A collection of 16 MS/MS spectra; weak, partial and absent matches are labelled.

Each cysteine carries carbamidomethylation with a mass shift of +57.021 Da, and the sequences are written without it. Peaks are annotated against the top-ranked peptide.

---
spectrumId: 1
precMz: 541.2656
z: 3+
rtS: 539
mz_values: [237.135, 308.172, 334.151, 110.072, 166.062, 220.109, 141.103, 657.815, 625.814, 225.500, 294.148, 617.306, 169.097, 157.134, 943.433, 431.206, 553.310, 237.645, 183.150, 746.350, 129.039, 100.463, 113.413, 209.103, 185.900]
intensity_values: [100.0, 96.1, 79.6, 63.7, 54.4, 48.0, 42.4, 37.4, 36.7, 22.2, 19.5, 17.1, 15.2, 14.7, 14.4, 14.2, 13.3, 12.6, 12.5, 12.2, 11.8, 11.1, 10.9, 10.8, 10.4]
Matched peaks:
* 110.07 = immonium H
* 141.10 = int AP-CO
* 169.10 = int AP
* 209.10 = int HA
* 237.14 = b2
* 294.15 = y2
* 308.17 = b3
* 431.21 = y3
* 553.31 = y5-CH4SO
* 617.31 = y5
* 625.81 = y11-CH4SO^2+
* 657.82 = y11^2+
* 746.35 = y6
* 943.43 = y8-CH4SO
Rank 1: VHAPPINM(+15.99)ESVHM(+15.99)K
Match confidence: 90%
Close rivals: nothing close

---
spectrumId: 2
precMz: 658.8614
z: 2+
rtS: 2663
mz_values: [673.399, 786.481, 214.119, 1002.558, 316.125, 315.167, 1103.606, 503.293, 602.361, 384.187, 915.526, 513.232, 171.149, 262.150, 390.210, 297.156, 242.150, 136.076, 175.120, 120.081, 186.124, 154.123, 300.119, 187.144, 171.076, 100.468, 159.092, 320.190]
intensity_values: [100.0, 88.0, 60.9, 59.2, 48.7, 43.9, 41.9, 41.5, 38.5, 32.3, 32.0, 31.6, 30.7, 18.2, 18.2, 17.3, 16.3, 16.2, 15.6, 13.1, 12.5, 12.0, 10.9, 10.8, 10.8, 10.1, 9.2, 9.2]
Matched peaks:
* 175.12 = y1
* 297.16 = b3-H2O
* 315.17 = b3
* 384.19 = b4-H2O
* 673.40 = y5
* 915.53 = y7
* 1002.56 = y8
Rank 1: KDASLEELQKR
Match confidence: 85%
Close rivals: nothing close

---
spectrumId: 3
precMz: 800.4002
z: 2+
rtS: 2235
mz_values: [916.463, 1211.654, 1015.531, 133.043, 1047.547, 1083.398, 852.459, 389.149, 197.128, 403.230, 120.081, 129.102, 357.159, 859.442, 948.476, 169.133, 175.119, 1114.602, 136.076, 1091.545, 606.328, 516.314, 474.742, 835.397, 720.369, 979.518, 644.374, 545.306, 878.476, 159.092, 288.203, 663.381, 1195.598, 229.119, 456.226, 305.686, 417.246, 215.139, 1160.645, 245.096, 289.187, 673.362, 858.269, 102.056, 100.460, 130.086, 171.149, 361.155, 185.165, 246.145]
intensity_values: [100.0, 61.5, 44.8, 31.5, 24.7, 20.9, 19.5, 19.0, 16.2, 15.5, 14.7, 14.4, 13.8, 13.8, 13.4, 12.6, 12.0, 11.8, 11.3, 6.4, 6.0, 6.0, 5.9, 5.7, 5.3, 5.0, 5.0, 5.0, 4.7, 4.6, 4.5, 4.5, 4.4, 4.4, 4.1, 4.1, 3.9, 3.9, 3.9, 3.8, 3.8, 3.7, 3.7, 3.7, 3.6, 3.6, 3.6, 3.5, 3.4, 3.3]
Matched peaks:
* 102.06 = immonium E
* 133.04 = immonium C(cam)
* 159.09 = immonium W
* 169.13 = int PV-CO
* 175.12 = y1
* 197.13 = int PV
* 229.12 = b2
* 288.20 = y2
* 357.16 = int CPV
* 361.16 = a3
* 389.15 = b3
* 417.25 = y3
* 456.23 = int CPVV
* 545.31 = y4
* 606.33 = y10^2+
* 673.36 = y5
* 859.44 = y6
* 916.46 = y7
* 1015.53 = y8
* 1114.60 = y9
* 1211.65 = y10
Rank 1: LDCPVVGWQQELR
Match confidence: 99%
Close rivals: nothing close

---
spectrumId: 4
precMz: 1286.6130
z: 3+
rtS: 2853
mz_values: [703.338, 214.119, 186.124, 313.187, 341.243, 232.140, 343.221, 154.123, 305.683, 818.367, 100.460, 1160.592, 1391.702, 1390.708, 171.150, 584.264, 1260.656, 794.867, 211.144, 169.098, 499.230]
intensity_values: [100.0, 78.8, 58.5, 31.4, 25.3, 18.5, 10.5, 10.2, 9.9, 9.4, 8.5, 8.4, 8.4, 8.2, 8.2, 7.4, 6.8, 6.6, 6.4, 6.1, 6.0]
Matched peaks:
* 169.10 = int PA
* 186.12 = a2
* 211.14 = int PI
* 214.12 = b2
* 232.14 = y2
* 313.19 = b3
* 499.23 = int PICQ
* 703.34 = y7
* 794.87 = y15^2+
* 818.37 = y8
Rank 1: NVVPICQPSAGVHIVMPGYYSPENM(+15.99)GLLDPATSDGR
Match confidence: 50%
Close rivals: NVVPICQPSAGVHIVM(+15.99)PGYYSPENMGLLDPATSDGR (10%)

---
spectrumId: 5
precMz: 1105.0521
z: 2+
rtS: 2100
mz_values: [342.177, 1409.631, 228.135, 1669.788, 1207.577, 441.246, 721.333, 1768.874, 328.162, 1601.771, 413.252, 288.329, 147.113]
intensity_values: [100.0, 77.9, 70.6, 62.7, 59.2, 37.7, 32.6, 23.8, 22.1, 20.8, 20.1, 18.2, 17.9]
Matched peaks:
* 147.11 = y1
* 228.14 = b2
* 328.16 = int NNV
* 342.18 = b3
* 413.25 = a4
* 441.25 = b4
* 721.33 = y6
* 1207.58 = y11
* 1409.63 = y13
* 1669.79 = y15
* 1768.87 = y16
Rank 1: LNNVVFLSDTGTNINCQATK
Match confidence: 90%
Close rivals: nothing close

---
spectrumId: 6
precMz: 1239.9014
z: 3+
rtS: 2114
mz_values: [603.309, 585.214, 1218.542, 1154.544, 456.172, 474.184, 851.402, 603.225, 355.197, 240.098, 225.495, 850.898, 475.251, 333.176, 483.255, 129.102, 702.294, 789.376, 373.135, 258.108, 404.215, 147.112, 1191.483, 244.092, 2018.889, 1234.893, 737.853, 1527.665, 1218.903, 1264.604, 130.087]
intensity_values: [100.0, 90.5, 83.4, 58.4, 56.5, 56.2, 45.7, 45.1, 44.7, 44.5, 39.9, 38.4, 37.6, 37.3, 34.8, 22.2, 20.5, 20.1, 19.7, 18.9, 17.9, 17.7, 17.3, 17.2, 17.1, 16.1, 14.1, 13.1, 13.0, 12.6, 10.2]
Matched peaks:
* 129.10 = y1-H2O
* 130.09 = y1-NH3
* 147.11 = y1
* 240.10 = b2-H2O
* 244.09 = int QD
* 258.11 = b2
* 333.18 = y3
* 355.20 = int PEK
* 373.14 = b3
* 404.22 = y4
* 456.17 = b4-H2O
* 474.18 = b4
* 475.25 = y5
* 483.26 = int PEKQ
* 585.21 = b5-H2O
* 603.23 = b5
* 603.31 = y7
* 702.29 = b6
* 737.85 = y15^2+
* 789.38 = y9
* 850.90 = y17^2+
* 851.40 = y17^2+ iso1
* 1154.54 = y13-CH4SO
* 1191.48 = b10
* 1218.54 = y13
Rank 1: (+42.01)-SQDTEVDMKDVELNELEPEKQPM(+15.99)NAADGAAAGEK
Match confidence: 90%
Close rivals: nothing close

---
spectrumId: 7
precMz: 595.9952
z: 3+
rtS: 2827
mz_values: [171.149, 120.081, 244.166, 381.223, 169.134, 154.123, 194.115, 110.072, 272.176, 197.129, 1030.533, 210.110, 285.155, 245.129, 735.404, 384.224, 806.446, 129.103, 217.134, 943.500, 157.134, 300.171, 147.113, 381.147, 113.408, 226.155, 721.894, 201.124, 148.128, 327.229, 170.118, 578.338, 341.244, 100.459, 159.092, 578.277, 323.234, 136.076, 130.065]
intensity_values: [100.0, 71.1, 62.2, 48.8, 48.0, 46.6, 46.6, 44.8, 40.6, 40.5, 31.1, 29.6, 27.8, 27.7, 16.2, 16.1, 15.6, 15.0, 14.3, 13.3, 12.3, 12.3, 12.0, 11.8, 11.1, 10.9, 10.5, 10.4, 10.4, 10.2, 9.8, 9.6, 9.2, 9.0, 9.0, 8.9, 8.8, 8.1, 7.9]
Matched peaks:
* 110.07 = immonium H
* 120.08 = immonium F
* 129.10 = y1-H2O
* 147.11 = y1
* 159.09 = immonium W
* 217.13 = a2
* 226.16 = y2-H2O
* 244.17 = y2
* 245.13 = b2
* 721.89 = y13^2+
* 735.40 = y7
* 806.45 = y8
* 943.50 = y9
* 1030.53 = y10
Rank 1: FPVWIISHAGFSVTPK
Match confidence: 99%
Close rivals: nothing close

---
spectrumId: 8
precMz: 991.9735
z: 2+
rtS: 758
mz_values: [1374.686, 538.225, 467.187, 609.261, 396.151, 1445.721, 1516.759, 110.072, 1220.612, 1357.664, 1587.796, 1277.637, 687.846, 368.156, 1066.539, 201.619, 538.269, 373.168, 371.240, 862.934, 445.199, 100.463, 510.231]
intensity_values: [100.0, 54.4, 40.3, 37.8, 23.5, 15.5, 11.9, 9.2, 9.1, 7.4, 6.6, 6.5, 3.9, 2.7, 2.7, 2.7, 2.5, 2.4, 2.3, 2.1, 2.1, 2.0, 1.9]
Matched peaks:
* 110.07 = immonium H
* 368.16 = a3
* 371.24 = y3
* 396.15 = b3
* 467.19 = b4
* 510.23 = a5
* 538.23 = b5
* 609.26 = b6
* 687.85 = y17^2+
* 862.93 = y21^2+
* 1066.54 = y13
* 1220.61 = y15
* 1277.64 = y16
* 1357.66 = y17-NH3
* 1374.69 = y17
* 1445.72 = y18
* 1516.76 = y19
* 1587.80 = y20
Rank 1: (+42.01)-SEHAAAPGPGPNGGGGGGAAPVR
Match confidence: 90%
Close rivals: nothing close

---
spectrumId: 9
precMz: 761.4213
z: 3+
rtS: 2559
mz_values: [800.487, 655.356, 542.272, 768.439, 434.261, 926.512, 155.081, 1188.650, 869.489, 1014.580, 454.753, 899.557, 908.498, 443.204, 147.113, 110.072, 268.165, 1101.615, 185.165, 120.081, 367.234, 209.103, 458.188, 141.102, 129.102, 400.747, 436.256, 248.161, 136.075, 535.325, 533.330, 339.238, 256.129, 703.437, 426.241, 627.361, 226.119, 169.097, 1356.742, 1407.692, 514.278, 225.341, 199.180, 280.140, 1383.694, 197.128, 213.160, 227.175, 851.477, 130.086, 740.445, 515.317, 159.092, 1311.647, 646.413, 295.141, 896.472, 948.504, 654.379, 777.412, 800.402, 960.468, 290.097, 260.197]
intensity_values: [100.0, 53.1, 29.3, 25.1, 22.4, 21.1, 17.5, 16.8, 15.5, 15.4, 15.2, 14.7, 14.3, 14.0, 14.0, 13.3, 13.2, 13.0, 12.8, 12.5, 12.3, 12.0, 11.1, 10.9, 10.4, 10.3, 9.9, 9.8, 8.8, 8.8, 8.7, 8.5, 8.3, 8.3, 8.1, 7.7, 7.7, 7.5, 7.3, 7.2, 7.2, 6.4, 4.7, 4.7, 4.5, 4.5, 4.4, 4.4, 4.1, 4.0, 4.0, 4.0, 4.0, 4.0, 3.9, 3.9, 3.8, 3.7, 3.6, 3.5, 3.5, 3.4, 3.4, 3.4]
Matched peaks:
* 110.07 = immonium H
* 129.10 = y1-H2O
* 130.09 = y1-NH3
* 136.08 = immonium Y
* 141.10 = int PA-CO
* 147.11 = y1
* 155.08 = int GP
* 169.10 = int PA
* 185.17 = int VL-CO
* 197.13 = int VP
* 199.18 = int LL-CO
* 209.10 = b2
* 213.16 = int VL
* 226.12 = int GPA
* 227.18 = int LL
* 248.16 = y2
* 256.13 = int TGP
* 268.17 = int PGL
* 280.14 = b3
* 290.10 = int SSD
* 367.23 = int VPGL
* 400.75 = y8^2+
* 426.24 = b8-H2O^2+
* 434.26 = y4
* 443.20 = b4
* 454.75 = b9-H2O^2+
* 458.19 = int PASSD
* 514.28 = a5
* 515.32 = y5-H2O
* 533.33 = y5
* 542.27 = b5
* 627.36 = a6
* 646.41 = y6
* 655.36 = b6
* 703.44 = y7
* 740.45 = a7
* 768.44 = b7
* 800.49 = y8
* 851.48 = b8-H2O
* 869.49 = b8
* 899.56 = y9
* 908.50 = b9-H2O
* 926.51 = b9
* 1014.58 = y10
* 1101.62 = y11
* 1188.65 = y12
* 1356.74 = y14
* 1383.69 = b14
Rank 1: HAAYVLLTGPASSDVPGLVSVTK
Match confidence: 99%
Close rivals: nothing close

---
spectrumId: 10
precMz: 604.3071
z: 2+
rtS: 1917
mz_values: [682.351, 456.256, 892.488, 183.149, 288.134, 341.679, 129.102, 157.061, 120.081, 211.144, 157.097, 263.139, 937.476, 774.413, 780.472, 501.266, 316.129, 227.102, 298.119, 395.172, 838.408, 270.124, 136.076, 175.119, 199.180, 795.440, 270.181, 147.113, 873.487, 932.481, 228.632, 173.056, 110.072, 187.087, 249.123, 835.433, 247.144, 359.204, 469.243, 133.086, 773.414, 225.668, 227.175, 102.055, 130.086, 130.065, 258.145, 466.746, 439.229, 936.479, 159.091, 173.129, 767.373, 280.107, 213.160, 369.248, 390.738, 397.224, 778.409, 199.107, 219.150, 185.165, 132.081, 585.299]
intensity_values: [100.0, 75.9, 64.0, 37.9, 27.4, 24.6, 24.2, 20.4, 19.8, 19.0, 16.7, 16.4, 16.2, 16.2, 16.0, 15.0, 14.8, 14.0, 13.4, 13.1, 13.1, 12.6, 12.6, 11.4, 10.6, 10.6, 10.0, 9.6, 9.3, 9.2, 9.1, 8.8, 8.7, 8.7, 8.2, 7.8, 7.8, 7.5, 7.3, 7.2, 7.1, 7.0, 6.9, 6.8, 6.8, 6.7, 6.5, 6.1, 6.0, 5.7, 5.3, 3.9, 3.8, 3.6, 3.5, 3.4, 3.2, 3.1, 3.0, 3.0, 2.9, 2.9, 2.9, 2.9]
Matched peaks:
* 102.06 = a1
* 159.09 = immonium W
* 175.12 = y1
* 183.15 = int PL-CO
* 199.11 = int PE-CO
* 211.14 = int PL
* 227.10 = int PE
* 288.13 = a2
* 298.12 = b2-H2O
* 316.13 = b2
* 341.68 = y6^2+
* 359.20 = y3
* 395.17 = b3-H2O
* 397.22 = int WPL
* 439.23 = y4-NH3
* 456.26 = y4
* 585.30 = y5
* 682.35 = y6
* 778.41 = y7-NH3
* 795.44 = y7
* 892.49 = y8
Rank 1: EWPLPEPPSR
Match confidence: 99%
Close rivals: nothing close

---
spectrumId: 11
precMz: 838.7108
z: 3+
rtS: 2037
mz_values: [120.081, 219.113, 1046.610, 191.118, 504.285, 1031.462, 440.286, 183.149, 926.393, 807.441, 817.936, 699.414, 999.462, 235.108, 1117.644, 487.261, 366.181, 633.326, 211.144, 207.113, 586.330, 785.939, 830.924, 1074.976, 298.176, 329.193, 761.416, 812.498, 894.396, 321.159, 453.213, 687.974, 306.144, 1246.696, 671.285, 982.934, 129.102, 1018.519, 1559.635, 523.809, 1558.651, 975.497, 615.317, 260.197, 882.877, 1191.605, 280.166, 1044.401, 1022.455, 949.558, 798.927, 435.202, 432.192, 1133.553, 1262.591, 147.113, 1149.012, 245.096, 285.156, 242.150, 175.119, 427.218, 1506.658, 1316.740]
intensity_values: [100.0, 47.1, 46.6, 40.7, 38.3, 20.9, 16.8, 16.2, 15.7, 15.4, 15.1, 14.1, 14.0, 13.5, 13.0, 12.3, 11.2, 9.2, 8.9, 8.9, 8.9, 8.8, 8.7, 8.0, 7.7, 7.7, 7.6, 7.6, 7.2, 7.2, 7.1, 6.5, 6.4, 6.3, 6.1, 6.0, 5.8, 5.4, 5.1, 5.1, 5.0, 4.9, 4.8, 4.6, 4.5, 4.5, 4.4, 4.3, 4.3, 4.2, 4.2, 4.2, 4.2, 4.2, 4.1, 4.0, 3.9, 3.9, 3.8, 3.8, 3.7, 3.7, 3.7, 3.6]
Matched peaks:
* 120.08 = immonium F
* 129.10 = y1-H2O
* 147.11 = y1
* 183.15 = int PL-CO
* 191.12 = a2
* 207.11 = int FS-CO
* 211.14 = int PL
* 219.11 = b2
* 235.11 = int FS
* 245.10 = int PM(+15.99)
* 260.20 = y2
* 280.17 = int SPL-H2O
* 298.18 = int SPL
* 306.14 = int AFS
* 366.18 = b3
* 427.22 = int PLSE
* 435.20 = b4-H2O
* 440.29 = y4-CH4SO
* 453.21 = b4
* 487.26 = y4-NH3
* 504.29 = y4
* 615.32 = y5-H2O
* 633.33 = y5
* 671.29 = int PLSEED
* 761.42 = y6
* 882.88 = y14^2+
* 894.40 = y15-CH4SO^2+
* 926.39 = y15^2+
* 982.93 = y16^2+
* 999.46 = y17-CH4SO^2+
* 1018.52 = y8
* 1022.46 = y17-H2O^2+
* 1031.46 = y17^2+
* 1074.98 = y18^2+
* 1133.55 = y9
* 1262.59 = y10
* 1506.66 = y12
Rank 1: FAFSPLSEEDEEDEQKEPM(+15.99)LK
Match confidence: 99%
Close rivals: nothing close

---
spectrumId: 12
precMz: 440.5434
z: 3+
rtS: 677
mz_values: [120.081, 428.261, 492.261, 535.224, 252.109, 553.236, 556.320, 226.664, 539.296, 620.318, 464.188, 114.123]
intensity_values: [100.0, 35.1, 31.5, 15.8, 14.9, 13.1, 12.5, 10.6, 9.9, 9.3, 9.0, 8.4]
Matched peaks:
* 120.08 = immonium F
* 252.11 = b2
* 428.26 = y4-CH4SO
* 464.19 = b4-H2O
* 492.26 = y4
* 535.22 = b5-H2O
* 553.24 = b5
* 556.32 = y5-CH4SO
* 620.32 = y5
Rank 1: NHETAFQGM(+15.99)LR
Match confidence: 90%
Close rivals: nothing close

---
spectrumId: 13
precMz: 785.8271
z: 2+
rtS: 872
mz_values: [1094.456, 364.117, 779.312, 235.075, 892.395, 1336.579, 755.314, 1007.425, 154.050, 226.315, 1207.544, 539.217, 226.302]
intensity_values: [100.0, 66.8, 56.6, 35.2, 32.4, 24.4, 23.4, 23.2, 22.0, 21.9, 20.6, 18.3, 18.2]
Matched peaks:
* 235.08 = b2
* 364.12 = b3
* 539.22 = y9-NH3^2+
* 779.31 = y6
* 892.40 = y7
* 1007.43 = y8
* 1094.46 = y9
* 1207.54 = y10
* 1336.58 = y11
Rank 1: SM(+15.99)ELSDISNENCR
Match confidence: 99%
Close rivals: nothing close

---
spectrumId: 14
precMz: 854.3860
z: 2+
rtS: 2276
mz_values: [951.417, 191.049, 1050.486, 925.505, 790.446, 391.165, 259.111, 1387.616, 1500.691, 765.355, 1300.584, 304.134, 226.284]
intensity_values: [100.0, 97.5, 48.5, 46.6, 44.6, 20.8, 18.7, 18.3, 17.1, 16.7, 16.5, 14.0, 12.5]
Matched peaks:
* 765.36 = y6
* 951.42 = y8
* 1050.49 = y9
* 1300.58 = y11
Rank 1: M(+15.99)IFSYVGENAEFER
Match confidence: 90%
Close rivals: nothing close

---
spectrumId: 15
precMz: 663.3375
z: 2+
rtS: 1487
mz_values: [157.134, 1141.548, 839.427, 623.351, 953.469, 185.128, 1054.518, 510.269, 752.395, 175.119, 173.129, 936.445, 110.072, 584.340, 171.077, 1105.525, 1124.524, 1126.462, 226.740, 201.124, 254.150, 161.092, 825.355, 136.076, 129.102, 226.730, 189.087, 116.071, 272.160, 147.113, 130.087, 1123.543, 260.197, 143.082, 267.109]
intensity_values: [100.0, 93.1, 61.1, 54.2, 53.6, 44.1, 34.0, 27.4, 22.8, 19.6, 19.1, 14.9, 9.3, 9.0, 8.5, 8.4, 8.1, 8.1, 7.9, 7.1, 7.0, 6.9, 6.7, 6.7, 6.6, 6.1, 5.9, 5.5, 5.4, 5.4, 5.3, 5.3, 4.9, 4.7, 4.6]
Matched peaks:
* 157.13 = a2
* 161.09 = int ST-CO
* 171.08 = int ST-H2O
* 173.13 = int LS-CO
* 175.12 = y1
* 185.13 = b2
* 189.09 = int ST
* 201.12 = int LS
* 254.15 = b3-H2O
* 272.16 = b3
* 510.27 = y4
* 623.35 = y5
* 752.40 = y6
* 839.43 = y7
* 936.45 = y8-NH3
* 953.47 = y8
* 1054.52 = y9
* 1123.54 = y10-H2O
* 1124.52 = y10-NH3
* 1141.55 = y10
Rank 1: ALSTNSELSTFR
Match confidence: 99%
Close rivals: nothing close

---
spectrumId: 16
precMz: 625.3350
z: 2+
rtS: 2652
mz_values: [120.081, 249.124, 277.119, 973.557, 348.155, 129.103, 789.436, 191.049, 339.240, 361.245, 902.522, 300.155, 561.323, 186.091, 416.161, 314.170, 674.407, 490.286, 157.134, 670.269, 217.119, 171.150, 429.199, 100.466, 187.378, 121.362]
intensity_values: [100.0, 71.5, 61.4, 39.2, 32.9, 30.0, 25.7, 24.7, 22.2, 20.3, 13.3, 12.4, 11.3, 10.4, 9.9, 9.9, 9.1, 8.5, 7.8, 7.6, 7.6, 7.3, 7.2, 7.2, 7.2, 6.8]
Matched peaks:
* 120.08 = immonium F
* 129.10 = y1-H2O
* 249.12 = a2
* 277.12 = b2
* 300.16 = int ALD
* 314.17 = int EAL
* 348.16 = b3
* 361.25 = y3
* 429.20 = int EALD
* 490.29 = y4
* 561.32 = y5
* 674.41 = y6
* 789.44 = y7
* 902.52 = y8
* 973.56 = y9
Rank 1: FEALDLAELTK
Match confidence: 99%
Close rivals: nothing close

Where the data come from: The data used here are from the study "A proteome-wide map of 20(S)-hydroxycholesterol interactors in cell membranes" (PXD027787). Origin (species): Mus musculus. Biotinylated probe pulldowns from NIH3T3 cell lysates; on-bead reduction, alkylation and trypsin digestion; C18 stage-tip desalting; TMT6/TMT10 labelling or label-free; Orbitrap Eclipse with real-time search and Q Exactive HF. Experimental condition: strain: NIH3T3; material: cell lysate; extract: biotinylated 20(S)-hydroxycholesterol probe pulldown. Protease: trypsin. Fragmentation mode: HCD.